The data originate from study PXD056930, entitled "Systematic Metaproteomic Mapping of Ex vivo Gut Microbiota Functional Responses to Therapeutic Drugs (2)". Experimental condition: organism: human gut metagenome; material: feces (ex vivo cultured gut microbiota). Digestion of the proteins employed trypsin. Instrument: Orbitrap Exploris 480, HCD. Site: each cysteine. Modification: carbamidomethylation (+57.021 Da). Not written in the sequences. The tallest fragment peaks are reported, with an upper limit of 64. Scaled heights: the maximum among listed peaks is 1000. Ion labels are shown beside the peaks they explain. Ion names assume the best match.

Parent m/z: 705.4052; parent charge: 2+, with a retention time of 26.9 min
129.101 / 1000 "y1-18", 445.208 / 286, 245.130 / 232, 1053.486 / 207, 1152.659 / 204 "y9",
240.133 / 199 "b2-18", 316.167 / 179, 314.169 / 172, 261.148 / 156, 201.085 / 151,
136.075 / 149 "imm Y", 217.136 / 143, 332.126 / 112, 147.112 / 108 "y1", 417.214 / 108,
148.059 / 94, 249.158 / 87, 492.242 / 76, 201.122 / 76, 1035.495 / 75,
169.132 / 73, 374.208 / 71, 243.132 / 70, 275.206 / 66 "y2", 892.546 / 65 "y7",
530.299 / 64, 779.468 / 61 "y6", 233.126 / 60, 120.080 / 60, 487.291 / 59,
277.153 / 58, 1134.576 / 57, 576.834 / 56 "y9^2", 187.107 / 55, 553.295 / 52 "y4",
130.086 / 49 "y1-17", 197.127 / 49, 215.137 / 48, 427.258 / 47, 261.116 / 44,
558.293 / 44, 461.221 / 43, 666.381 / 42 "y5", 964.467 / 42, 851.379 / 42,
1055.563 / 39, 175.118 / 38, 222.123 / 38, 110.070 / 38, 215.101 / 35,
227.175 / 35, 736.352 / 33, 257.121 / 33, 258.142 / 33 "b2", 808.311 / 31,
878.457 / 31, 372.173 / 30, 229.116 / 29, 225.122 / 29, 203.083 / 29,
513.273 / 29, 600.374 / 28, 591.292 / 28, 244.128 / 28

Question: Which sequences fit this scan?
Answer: EKPYILIYDKK
Chance of being right: 0.99
Also possible: none in contention

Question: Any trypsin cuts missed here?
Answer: Cleavage was missed after K10, for a total of 1.

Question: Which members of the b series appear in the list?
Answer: b2.

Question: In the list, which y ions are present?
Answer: y1, y2, y4, y5, y6, y7 and y9.

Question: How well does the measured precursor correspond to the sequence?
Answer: Taking 705.4056 as the calculated m/z, the error equals -0.5 ppm.